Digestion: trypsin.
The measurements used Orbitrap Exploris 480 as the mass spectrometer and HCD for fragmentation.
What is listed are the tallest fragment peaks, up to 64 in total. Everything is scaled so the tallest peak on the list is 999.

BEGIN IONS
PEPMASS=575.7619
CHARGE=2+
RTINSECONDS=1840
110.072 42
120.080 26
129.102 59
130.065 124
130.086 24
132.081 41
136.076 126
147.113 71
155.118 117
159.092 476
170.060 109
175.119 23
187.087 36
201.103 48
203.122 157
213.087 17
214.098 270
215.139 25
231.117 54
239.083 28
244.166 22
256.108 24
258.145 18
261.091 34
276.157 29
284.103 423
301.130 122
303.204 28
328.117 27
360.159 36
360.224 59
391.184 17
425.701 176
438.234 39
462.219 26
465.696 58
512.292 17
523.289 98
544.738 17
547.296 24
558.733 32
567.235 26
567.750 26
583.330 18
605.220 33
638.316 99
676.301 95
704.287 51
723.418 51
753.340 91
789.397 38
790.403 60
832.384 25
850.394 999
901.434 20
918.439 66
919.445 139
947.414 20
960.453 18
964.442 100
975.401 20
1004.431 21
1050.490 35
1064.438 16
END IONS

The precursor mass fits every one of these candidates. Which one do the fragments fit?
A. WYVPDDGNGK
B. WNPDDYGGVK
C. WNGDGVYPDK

Candidate B, WNPDDYGGVK. Matched ions (b and y): 2 for A, 10 for B and 5 for C.

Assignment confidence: 99%
Fragment ions: y1 = 147.113, y3 = 303.204, y4 = 360.224, y5 = 523.289, y6 = 638.316, y7 = 753.340, y8 = 850.394, y8(2+) = 425.701, y9 = 964.442, b2 = 301.130, y1-H2O = 129.102, y1-NH3 = 130.086, y8-H2O = 832.384, y9-NH3 = 947.414, b2-NH3 = 284.103, internal PD = 213.087, internal PDD = 328.117, internal PDDYGG = 605.220, Imm-Y = 136.076, Imm-W = 159.092
Probable co-eluting peptide: VMEIVDADEK [z=2] - b2 = 231.117, y2 = 276.157, b3 = 360.159, y3 = 391.184, y4 = 462.219, y7 = 789.397, y8 = 918.439